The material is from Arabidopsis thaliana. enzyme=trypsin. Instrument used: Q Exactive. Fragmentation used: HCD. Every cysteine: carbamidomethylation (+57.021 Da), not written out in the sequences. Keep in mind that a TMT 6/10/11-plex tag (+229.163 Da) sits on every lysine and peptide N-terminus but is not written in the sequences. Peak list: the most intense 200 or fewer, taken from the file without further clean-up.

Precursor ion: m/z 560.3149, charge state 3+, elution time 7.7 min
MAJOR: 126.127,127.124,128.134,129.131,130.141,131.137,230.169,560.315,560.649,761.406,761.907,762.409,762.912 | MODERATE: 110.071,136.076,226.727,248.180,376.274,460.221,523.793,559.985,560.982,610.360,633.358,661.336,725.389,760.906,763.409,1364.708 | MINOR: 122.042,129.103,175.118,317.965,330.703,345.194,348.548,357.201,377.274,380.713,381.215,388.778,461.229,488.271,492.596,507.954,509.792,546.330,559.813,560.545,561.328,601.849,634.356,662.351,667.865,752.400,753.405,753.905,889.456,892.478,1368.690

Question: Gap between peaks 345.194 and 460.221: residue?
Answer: The gap is 115.027, which matches aspartate (D), residue mass 115.027.

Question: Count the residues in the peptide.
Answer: Peptide length = 8 residues.

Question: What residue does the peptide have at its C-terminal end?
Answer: Lysine, symbol K.

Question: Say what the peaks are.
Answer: reporter ion (126.127) | reporter ion (127.124) | reporter ion (128.134) | reporter ion (129.131) | reporter ion (130.141) | reporter ion (131.137) | cleaved tag (230.169) | b1 (345.194) | y1 (376.274) | y1 isotope (377.274) | b2 (460.221) | b2 isotope (461.229) | b5++ (523.793) | y5++ (546.330) | precursor+++ (560.315) | precursor+++ isotope (560.649) | precursor+++ 2nd isotope (560.982) | y6-NH3++ (601.849) | y6++ (610.360) | y3 (633.358) | y3 isotope (634.356) | y7++ (667.865)

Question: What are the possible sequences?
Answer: DDQTKPCK, very strong, 99%

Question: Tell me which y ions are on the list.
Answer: y1, y3, y5, y6 and y7.

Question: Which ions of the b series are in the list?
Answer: b1, b2 and b5.

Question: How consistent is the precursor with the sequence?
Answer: theoretical_mz=560.3182; error=-5.9 ppm.

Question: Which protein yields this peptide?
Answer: Large ribosomal subunit protein uL3z (ARP1, P17094), residues 35 to 42; the same sequence is also encoded elsewhere (other genes: 3).